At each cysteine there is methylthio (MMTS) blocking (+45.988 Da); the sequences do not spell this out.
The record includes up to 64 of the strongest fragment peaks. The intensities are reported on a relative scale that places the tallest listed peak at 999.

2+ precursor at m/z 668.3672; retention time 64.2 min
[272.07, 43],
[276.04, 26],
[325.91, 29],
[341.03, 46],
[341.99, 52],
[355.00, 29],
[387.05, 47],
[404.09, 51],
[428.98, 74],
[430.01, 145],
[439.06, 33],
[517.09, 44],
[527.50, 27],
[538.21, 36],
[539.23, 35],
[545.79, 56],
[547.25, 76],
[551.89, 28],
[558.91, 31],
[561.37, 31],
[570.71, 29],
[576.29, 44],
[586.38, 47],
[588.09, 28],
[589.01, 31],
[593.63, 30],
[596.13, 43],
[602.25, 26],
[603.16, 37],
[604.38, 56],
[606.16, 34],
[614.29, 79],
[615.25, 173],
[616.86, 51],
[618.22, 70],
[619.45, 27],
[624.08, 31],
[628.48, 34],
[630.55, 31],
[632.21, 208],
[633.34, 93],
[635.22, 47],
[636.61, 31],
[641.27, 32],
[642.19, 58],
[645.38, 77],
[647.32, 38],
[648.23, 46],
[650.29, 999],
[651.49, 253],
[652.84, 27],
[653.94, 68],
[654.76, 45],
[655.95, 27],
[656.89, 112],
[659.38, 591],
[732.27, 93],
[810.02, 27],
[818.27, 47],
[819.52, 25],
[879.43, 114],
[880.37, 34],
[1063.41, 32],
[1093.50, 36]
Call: LETLFNTLQTR (confident, 99%)
Mods: none
Molecular formula: C59H98N16O19
Matched intensity: 23%
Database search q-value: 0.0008
Taxon: Caenorhabditis elegans
Order not shown by the fragments: L1-E2, T3-L4, T7-L8, T10-R11
Labelled peaks:
[272.07, 43] unassigned,
[276.04, 26] y2,
[325.91, 29] unassigned,
[341.03, 46] unassigned,
[341.99, 52] unassigned,
[355.00, 29] unassigned,
[387.05, 47] y3-NH3,
[404.09, 51] y3,
[428.98, 74] unassigned,
[430.01, 145] unassigned,
[439.06, 33] b4-H2O,
[517.09, 44] unassigned,
[527.50, 27] unassigned,
[538.21, 36] unassigned,
[539.23, 35] unassigned,
[545.79, 56] unassigned,
[547.25, 76] unassigned,
[551.89, 28] unassigned,
[558.91, 31] unassigned,
[561.37, 31] unassigned,
[570.71, 29] unassigned,
[576.29, 44] unassigned,
[586.38, 47] unassigned,
[588.09, 28] unassigned,
[589.01, 31] unassigned,
[593.63, 30] unassigned,
[596.13, 43] unassigned,
[602.25, 26] unassigned,
[603.16, 37] unassigned,
[604.38, 56] b5,
[606.16, 34] unassigned,
[614.29, 79] unassigned,
[615.25, 173] unassigned,
[616.86, 51] unassigned,
[618.22, 70] y5,
[619.45, 27] unassigned,
[624.08, 31] unassigned,
[628.48, 34] unassigned,
[630.55, 31] unassigned,
[632.21, 208] unassigned,
[633.34, 93] unassigned,
[635.22, 47] unassigned,
[636.61, 31] unassigned,
[641.27, 32] unassigned,
[642.19, 58] unassigned,
[645.38, 77] unassigned,
[647.32, 38] unassigned,
[648.23, 46] unassigned,
[650.29, 999] unassigned,
[651.49, 253] unassigned,
[652.84, 27] unassigned,
[653.94, 68] unassigned,
[654.76, 45] unassigned,
[655.95, 27] unassigned,
[656.89, 112] unassigned,
[659.38, 591] precursor-H2O^2,
[732.27, 93] y6,
[810.02, 27] unassigned,
[818.27, 47] unassigned,
[819.52, 25] unassigned,
[879.43, 114] y7,
[880.37, 34] y7+i,
[1063.41, 32] unassigned,
[1093.50, 36] y9

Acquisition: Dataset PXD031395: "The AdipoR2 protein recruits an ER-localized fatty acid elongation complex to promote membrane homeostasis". Organisms in this study: Caenorhabditis elegans and Homo sapiens. Sample conditions: material: whole worms; genotype: HA::PAQR-2 (endogenous tag); extract: anti-HA immunoprecipitate; method: Orbitrap Fusion, CID ion trap. Proteins were digested with trypsin. Note that fragmentation was by CID. Fragment masses are of low resolution, good to about 0.5 m/z.